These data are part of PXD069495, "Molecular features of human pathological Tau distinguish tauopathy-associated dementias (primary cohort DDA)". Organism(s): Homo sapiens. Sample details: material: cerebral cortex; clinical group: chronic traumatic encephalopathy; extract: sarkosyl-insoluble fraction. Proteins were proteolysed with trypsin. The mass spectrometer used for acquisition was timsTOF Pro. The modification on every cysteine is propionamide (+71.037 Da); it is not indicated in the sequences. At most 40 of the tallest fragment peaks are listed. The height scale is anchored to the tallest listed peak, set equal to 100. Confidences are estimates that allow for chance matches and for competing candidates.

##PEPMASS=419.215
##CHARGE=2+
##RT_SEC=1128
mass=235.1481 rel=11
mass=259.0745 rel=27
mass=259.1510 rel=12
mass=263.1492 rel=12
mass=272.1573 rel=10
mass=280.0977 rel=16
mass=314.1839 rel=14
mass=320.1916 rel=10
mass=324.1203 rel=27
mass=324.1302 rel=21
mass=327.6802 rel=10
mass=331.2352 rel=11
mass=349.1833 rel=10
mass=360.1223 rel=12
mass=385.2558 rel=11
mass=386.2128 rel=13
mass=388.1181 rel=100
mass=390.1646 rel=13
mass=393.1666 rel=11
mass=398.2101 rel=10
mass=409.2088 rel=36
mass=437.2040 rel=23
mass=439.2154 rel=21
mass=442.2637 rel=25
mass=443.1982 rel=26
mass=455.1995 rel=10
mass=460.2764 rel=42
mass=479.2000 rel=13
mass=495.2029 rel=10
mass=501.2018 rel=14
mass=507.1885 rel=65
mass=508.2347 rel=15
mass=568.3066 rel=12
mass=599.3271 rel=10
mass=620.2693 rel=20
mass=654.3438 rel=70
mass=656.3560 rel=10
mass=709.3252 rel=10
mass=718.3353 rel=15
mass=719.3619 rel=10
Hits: {"FT(-h2o)M(ox)ELAK": 0.80, "FTM(ox)E(-h2o)LAK": 0.05, "other": 0.15}
Localization is not certain.
Neutral mass: 836.415 Da
Assignments for the leading candidate: 331.2352 [y3], 442.2637 [y4-H2O], 460.2764 [y4], 507.1885 [b4], 620.2693 [b5]